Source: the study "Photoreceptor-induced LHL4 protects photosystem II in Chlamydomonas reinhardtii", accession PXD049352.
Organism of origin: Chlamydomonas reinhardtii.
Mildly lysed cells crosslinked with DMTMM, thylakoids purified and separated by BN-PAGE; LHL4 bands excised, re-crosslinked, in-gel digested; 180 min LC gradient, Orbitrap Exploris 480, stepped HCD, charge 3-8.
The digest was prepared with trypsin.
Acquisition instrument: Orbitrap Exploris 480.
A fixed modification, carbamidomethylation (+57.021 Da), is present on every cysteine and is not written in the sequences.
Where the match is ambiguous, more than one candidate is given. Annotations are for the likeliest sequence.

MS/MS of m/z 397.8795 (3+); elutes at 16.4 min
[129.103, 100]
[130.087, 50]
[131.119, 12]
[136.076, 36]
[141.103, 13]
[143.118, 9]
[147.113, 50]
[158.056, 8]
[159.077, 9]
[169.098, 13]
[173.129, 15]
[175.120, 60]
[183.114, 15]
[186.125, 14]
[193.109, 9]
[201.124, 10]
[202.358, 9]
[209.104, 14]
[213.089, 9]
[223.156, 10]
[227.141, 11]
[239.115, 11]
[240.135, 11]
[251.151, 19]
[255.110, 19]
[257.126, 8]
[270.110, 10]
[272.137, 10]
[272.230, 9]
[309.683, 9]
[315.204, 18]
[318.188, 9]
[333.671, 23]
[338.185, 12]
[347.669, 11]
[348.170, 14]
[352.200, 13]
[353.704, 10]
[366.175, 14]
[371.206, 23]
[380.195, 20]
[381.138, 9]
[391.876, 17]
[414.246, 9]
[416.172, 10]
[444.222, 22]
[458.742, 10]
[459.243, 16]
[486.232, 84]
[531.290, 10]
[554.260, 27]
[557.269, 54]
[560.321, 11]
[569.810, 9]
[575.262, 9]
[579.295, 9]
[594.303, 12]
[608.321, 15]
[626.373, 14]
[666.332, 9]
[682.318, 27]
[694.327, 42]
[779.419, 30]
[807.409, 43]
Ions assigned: y1 +K = 147.113 | y5 2+ = 318.188 | y6 2+ +A = 353.704 | b2 +DR = 272.137 | b3 +V = 371.206 | b4 +D = 486.232 | b5 +A = 557.269 | b6 +H = 694.327 | b6 2+ = 347.669 | b7 +L = 807.409 | y1-H2O = 129.103 | y1-NH3 = 130.087 | b2-NH3 = 255.110 | a6 = 666.332 | a7 = 779.419 | precursor-H2O 3+ = 391.876 | int. LHT = 352.200
Top hit: DRVDAHLHTK [0.99]
Mods: none | Matched intensity: 46% | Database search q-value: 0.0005 | Taxon: Chlamydomonas reinhardtii | Neutral mass: 1190.617 Da | Order taken from the database: D1-R2, H8-T9